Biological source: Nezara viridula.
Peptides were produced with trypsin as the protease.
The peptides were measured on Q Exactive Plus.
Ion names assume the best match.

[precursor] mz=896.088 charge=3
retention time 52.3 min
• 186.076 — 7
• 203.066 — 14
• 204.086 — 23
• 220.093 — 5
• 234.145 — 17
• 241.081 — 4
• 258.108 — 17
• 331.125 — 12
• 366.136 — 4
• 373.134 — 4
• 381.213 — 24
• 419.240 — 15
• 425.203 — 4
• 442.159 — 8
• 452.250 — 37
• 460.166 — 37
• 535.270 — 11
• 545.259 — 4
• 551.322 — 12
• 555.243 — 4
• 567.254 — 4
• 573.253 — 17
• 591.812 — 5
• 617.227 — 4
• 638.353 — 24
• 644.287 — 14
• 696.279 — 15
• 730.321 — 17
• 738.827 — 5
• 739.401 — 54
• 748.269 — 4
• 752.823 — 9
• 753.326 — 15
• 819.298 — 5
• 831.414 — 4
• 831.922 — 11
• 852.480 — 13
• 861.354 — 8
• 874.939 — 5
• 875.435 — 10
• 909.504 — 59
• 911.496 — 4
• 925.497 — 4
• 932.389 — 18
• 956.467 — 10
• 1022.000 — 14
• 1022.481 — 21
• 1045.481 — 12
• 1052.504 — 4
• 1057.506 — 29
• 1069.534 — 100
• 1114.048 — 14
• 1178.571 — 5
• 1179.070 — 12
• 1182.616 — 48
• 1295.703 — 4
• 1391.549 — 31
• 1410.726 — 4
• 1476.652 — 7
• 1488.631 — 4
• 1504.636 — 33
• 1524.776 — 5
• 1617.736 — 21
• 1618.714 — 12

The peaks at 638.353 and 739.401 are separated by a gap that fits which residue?
The interval measures 101.048 and matches threonine (T), residue mass 101.048.

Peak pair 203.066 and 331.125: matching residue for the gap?
The distance between the peaks is 128.059, which fits the residue mass of glutamine (Q), 128.059.

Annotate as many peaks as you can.
234.145 -> y2; 381.213 -> y3; 452.250 -> y4; 551.322 -> y5; 638.353 -> y6; 739.401 -> y7; 852.480 -> y8; 909.504 -> y9; 1069.534 -> y10; 535.270 -> y10 2+; 1182.616 -> y11; 591.812 -> y11 2+; 1295.703 -> y12; 1524.776 -> y14; 831.414 -> y15 2+; 874.939 -> y16 2+; 956.467 -> y17 2+; 1057.506 -> y19 2+; 1114.048 -> y20 2+; 1178.571 -> y21 2+; 203.066 -> b2; 331.125 -> b3; 460.166 -> b4; 573.253 -> b5; 644.287 -> b6; 1391.549 -> b12; 696.279 -> b12 2+; 1504.636 -> b13; 752.823 -> b13 2+; 1617.736 -> b14; 1052.504 -> y10-NH3; 442.159 -> b4-H2O; 555.243 -> b5-H2O; 545.259 -> a5; 258.108 -> internal-QE; 373.134 -> internal-DQE; 753.326 -> b13 2+ iso1; 875.435 -> y16 2+ iso1; 1179.070 -> y21 2+ iso1

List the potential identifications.
SDQELAMYSHDNIIC[Carbamidomethyl]GITSVAFSK, 99%